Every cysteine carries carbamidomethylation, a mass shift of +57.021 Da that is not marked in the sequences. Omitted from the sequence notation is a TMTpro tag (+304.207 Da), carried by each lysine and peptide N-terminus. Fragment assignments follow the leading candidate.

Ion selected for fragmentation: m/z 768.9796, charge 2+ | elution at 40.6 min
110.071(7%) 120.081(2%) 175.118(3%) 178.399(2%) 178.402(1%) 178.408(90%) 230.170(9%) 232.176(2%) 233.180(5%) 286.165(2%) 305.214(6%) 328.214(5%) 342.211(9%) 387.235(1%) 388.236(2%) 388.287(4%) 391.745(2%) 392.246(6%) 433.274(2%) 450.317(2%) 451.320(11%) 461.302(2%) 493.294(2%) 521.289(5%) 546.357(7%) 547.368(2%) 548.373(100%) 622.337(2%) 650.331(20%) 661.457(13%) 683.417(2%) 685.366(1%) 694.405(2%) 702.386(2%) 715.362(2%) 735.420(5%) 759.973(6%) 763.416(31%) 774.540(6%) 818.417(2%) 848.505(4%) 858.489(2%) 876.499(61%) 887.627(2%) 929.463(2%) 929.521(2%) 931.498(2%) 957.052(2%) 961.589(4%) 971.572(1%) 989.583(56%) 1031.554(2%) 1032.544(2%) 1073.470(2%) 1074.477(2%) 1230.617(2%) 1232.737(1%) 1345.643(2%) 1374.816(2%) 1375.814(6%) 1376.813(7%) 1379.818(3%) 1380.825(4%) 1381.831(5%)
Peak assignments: 451.320 (y(1)+) | 548.373 (y(2)+) | 661.457 (y(3)+) | 774.540 (y(4)+) | 887.627 (y(5)+) | 392.246 (b(1)+) | 521.289 (b(2)+) | 650.331 (b(3)+) | 763.416 (b(4)+) | 876.499 (b(5)+) | 989.583 (b(6)+) | 858.489 (b(5)-H2O+) | 971.572 (b(6)-H2O+) | 493.294 (a(2)+) | 622.337 (a(3)+) | 735.420 (a(4)+) | 848.505 (a(5)+) | 961.589 (a(6)+) | 759.973 (prec-H2O++) | 305.214 (intact tag)
Proposed peptide: SEEILIPK
Probability: 99%
Formula: C58[13C]14H123N11[15N]4O20
Bond coverage: 7 of 7
From protein: Zinc finger CCCH domain-containing protein 7A (ZC3H7A, Q8IWR0)
Taxon: Homo sapiens
Observed mass: 1535.945 Da

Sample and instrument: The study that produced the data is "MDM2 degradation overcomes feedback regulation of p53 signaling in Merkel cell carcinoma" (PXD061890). organism=Homo sapiens. enzyme=trypsin. Run on Orbitrap Fusion Lumos, fragmented with HCD.